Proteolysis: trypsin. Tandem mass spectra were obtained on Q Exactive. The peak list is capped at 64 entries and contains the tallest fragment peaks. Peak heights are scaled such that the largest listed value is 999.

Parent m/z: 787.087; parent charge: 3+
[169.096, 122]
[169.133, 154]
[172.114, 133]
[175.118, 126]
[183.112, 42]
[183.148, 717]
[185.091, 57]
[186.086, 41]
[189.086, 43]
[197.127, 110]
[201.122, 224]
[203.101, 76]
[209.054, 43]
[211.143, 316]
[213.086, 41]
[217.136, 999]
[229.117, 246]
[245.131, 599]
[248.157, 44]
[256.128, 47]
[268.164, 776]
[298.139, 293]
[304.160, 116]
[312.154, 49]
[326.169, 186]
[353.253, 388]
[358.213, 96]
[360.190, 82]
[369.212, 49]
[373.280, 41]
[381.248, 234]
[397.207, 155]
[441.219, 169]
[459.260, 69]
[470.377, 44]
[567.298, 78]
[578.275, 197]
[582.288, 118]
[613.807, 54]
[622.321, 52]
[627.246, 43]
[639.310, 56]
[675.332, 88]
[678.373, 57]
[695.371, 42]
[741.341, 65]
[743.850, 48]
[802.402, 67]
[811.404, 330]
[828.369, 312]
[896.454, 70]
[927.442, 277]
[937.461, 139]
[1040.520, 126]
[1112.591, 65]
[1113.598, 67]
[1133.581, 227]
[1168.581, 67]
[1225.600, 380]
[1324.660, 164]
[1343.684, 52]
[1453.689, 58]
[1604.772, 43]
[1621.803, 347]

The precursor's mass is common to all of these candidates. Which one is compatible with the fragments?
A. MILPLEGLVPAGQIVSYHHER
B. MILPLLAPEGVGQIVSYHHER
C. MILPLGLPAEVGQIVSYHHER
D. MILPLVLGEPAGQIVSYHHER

C fits best.

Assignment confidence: 99%
Explained peaks:
175.118,y1
304.160,y2
441.219,y3
578.275,y4
741.341,y5
828.369,y6
927.442,y7
1040.520,y8
1168.581,y9
1225.600,y10
1324.660,y11
1621.803,y14
811.404,y14++
896.454,y16++
245.131,b2
358.213,b3
1604.772,y14-NH3
802.402,y14-H2O++
217.136,a2
169.096,internal PA
183.148,internal LP-CO
186.086,internal GQ
211.143,internal LP
268.164,internal PLG
298.139,internal PAE
381.248,internal LPLG
397.207,internal PAEV
582.288,internal PAEVGQ
Likely co-fragmented peptide: DLPIPVYVYTTYK/2 at m/z 786.42, with b2 229.117, b3 326.169, y5 675.332, y7 937.461, y9 1133.581